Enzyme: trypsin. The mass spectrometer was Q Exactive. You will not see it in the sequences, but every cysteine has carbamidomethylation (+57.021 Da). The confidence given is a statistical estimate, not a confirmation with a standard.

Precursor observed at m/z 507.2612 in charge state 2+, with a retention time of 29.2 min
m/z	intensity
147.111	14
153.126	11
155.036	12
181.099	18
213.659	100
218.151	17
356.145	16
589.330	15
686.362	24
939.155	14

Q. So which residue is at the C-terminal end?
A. K = lysine.

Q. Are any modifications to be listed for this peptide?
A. No modifications to list.

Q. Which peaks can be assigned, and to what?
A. 147.11 y1 | 218.15 y2 | 589.33 y5 | 686.36 y6 | 356.15 PEE internal

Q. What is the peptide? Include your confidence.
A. EPTPEELAK
Est. probability: 99%

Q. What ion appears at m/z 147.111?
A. The ion at m/z 147.111 is y1, corresponding to the last residue (K), charge 1+.

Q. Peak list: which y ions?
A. y1, y2, y5 and y6.

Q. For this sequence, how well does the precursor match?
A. The calculated value is m/z 507.2611, and the resulting error is +0.2 ppm.